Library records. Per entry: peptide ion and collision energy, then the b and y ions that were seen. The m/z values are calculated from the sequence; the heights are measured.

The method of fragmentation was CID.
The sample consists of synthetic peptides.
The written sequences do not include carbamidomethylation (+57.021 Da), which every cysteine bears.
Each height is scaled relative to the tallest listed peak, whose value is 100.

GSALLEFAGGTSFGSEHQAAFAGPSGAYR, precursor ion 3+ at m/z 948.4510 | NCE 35
329.182 2 b4
338.182 1 y2
409.219 1 y3
442.266 4 b5
463.230 1 y9++
466.241 1 y4
498.749 1 y10++
534.267 1 y11++
553.273 3 y5
571.309 4 b6
598.296 1 y12++
650.326 9 y6
666.826 3 y13++
707.347 19 y7
718.377 5 b7
731.347 2 y14++
774.863 8 y15++
778.384 11 y8
789.414 15 b8
803.374 16 y16++
824.884 1 b17++
846.436 7 b9
876.908 18 y17++
888.913 1 b18++
903.457 3 b10
920.424 21 y18++
924.432 8 b19++
925.453 13 y9
959.950 2 b20++
970.948 14 y19++
996.490 7 y10
999.459 34 y20++
1004.505 2 b11
1027.969 100 y21++
1033.484 11 b21++
1063.488 43 y22++
1067.527 3 y11
1069.003 21 b22++
1091.537 1 b12
1097.514 8 b23++
1137.022 49 y23++
1189.556 2 b25++
1195.585 1 y12
1201.543 55 y24++
1238.605 2 b13
1253.585 1 b27++
1258.085 26 y25++
1295.627 3 b14
1314.628 1 y26++
1332.644 1 y13
1335.117 1 b28++
1382.659 1 b15
1461.687 1 y14
1511.701 1 b16
1605.740 1 y16
1648.760 1 b17
1752.809 1 y17
1847.856 1 b19
1918.893 1 b20

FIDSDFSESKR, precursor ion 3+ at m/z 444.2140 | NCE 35
152.111 1 y2++
175.119 1 y1
195.627 1 y3++
260.148 1 y4++
261.160 29 b2
303.664 1 y5++
376.187 4 b3
377.198 18 y6++
390.246 2 y3
434.712 2 y7++
463.219 1 b4
478.228 26 y8++
519.289 1 y4
535.741 100 y9++
578.246 3 b5
592.283 42 y10++
606.321 2 y5
725.314 1 b6
753.389 1 y6
812.346 1 b7
868.416 1 y7
941.389 1 b8
955.448 1 y8
1028.421 1 b9

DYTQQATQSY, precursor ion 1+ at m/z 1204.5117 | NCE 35
380.145 2 b3
397.172 1 y3
498.219 3 y4
508.204 4 b4
569.257 3 y5
636.262 18 b5
697.315 15 y6
707.299 50 b6
808.347 44 b7
825.374 13 y7
926.421 12 y8
936.406 88 b8
1023.438 100 b9
1089.485 1 y9

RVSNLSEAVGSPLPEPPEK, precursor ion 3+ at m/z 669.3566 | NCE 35
187.108 1 y3++
229.130 2 b4++
256.177 2 b2
276.155 4 y2
300.155 1 y5++
329.188 2 b6++
343.209 2 b3
348.682 7 y6++
373.208 6 y3
393.709 3 b7++
405.224 5 y7++
429.227 15 b8++
453.750 20 y8++
457.252 7 b4
470.261 31 y4
478.762 26 b9++
497.266 10 y9++
507.272 12 b10++
525.777 9 y10++
550.788 33 b11++
570.336 10 b5
575.311 16 y11++
599.304 7 y5
599.315 7 b12++
655.857 33 b13++
657.368 100 b6
675.351 4 y13++
696.356 22 y6
704.383 2 b14++
718.867 7 y14++
768.904 48 b15++
775.409 9 y15++
786.410 9 b7
809.440 18 y7
817.431 10 b16++
857.448 12 b8
865.957 18 b17++
875.947 8 y17++
906.493 23 y8
925.481 4 y18++
930.479 18 b18++
956.516 36 b9
993.525 4 y9
1013.537 4 b10
1050.547 11 y10
1100.569 9 b11
1149.615 1 y11
1310.706 3 b13
1349.695 1 y13
1663.854 1 y16

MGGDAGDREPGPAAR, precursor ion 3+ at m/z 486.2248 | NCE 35
159.100 1 y3++
175.119 1 y1
189.069 3 b2
207.627 2 y4++
236.137 1 y5++
246.091 1 b3
246.156 1 y2
284.664 7 y6++
317.193 1 y3
349.185 1 y7++
361.118 6 b4
380.656 1 b8++
414.246 5 y4
427.236 8 y8++
432.155 4 b5
445.177 9 b9++
471.267 11 y5
493.703 1 b10++
513.260 33 y10++
522.214 3 b11++
548.778 31 y11++
568.320 10 y6
570.741 3 b12++
604.203 2 b7
606.259 10 b13++
606.292 10 y12++
634.803 79 y13++
641.778 3 b14++
663.313 100 y14++
697.363 1 y7
760.304 1 b8
853.464 1 y8
889.347 2 b9
1025.512 1 y10
1043.421 1 b11